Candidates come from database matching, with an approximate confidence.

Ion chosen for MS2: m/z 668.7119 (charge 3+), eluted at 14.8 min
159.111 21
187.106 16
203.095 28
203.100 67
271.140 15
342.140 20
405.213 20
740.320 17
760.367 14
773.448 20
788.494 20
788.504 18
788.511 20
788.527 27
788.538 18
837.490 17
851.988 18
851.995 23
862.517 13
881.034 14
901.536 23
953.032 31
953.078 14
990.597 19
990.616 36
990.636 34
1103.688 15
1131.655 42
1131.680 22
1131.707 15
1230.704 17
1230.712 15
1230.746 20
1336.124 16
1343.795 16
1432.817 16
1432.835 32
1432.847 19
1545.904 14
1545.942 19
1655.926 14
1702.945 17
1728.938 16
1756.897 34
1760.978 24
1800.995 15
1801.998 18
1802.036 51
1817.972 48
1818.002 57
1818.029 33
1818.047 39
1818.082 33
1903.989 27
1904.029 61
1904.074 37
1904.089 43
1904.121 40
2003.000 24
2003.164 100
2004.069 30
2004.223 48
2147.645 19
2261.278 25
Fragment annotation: a2+ at 159.111, b2+ at 187.106, y2+ at 203.100, y13++ at 773.448, y14++ at 837.490, b15++ at 851.988, y7+ at 862.517, y15++ at 881.034, b16++ at 901.536, y17++ at 953.032, y8+ at 990.616, y12+ at 1432.817, y13+ at 1545.904, y14-H2O+ at 1655.926, b15+ at 1702.945, y15+ at 1760.978, y16-NH3+ at 1800.995, y16-NH3+ 13C at 1801.998, b16+ at 1802.036, y16+ at 1818.002
Likeliest peptide: VSGSQIVDIDKRKYLVPS
Confidence: 99%
Calculated monoisotopic mass: 2003.1051 Da | Error: +4.4 ppm | Intensity explained: 29% | Cleavages seen: 10 of 17 | Organism: Homo sapiens | Measured neutral mass: 2003.114 Da

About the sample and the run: Source species: Homo sapiens. Recorded for this sample: run type: fraction series; strain: IHW09060; material: HLA-homozygous B lymphoblastoid cells; medium: RPMI with 15% fetal bovine serum and sodium pyruvate; extract: HLA-DQ-bound peptides (SPVL3 antibody affinity eluate); fraction: RP-HPLC fraction 20. Undigested sample; no protease applied. The instrument was TripleTOF 5600.